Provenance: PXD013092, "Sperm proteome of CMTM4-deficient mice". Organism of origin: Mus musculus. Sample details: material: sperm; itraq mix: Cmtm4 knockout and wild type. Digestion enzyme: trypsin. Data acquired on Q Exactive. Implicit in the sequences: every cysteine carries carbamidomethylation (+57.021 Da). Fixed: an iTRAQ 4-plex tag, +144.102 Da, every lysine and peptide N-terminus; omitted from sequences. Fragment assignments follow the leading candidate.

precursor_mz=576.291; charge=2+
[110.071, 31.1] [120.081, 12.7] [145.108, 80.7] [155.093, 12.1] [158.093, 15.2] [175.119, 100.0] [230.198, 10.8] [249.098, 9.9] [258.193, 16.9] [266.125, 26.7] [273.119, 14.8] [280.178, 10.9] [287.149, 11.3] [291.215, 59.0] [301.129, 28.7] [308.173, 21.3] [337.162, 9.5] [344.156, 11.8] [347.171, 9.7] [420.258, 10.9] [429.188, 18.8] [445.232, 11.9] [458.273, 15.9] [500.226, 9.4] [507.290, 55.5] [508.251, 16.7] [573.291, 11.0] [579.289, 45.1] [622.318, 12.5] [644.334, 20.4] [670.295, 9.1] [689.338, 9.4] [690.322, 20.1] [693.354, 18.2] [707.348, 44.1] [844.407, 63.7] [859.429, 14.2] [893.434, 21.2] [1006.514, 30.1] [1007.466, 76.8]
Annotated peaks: y1 +R (175.119), y4 +FAD (508.251), y5 +A (579.289), y6 +Q (707.348), y7 +H (844.407), b1 +Y (308.173), b2 +H (445.232), b3 +Q (573.291), b4 +A (644.334), y1-NH3 (158.093), y2-NH3 (273.119), y3-NH3 (344.156), y6-H2O (689.338), y6-NH3 (690.322), a1 (280.178), internal HQ (266.125), internal HQA (337.162), internal QAF (347.171), immonium H (110.071), immonium F (120.081), whole tag (145.108)
Candidate: YHQAFADR, 99%
Modifications: only the fixed ones
Chemical formula: C49[13C]3H74N15[15N]O14
Share of listed intensity explained: 57%
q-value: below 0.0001
Protein: Tektin-4 (Tekt4, Q149S1)
Order not shown by the fragments: F5-D7